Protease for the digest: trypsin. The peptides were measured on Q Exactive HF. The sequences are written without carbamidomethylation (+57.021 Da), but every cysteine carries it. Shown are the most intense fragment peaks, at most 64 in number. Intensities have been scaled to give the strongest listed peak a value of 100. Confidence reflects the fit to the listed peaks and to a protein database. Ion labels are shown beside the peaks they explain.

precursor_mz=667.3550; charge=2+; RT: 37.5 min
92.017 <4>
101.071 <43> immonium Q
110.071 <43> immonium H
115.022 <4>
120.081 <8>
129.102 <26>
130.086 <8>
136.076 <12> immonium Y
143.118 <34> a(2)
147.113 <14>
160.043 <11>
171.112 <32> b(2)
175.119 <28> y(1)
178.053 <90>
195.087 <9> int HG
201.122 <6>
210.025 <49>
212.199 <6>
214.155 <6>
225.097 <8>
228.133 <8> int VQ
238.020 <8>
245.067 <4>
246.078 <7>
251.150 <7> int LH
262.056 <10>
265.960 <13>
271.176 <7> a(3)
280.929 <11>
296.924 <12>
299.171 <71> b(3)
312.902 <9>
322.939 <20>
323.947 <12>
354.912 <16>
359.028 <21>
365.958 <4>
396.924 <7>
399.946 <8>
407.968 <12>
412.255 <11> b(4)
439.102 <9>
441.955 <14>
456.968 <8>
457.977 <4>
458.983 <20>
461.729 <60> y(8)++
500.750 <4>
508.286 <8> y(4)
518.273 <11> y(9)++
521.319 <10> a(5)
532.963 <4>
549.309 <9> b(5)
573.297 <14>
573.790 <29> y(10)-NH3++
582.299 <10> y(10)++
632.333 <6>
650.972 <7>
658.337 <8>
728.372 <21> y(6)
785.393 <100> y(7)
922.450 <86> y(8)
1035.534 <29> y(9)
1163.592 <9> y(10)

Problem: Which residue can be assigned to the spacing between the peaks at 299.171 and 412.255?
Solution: Gap of 113.084 observed, consistent with residue mass 113.084 for leucine or isoleucine (L/I).

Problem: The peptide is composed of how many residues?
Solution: Residues: 12.

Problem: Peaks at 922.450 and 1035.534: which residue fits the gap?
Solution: The peaks are 113.084 apart, matching leucine or isoleucine (L/I) with residue mass 113.084.

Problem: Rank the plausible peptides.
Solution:
1. AVQLHGGYGYIR [high, 99%]

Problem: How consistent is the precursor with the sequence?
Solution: Compared with the calculated m/z (667.3542), the error amounts to +1.2 ppm.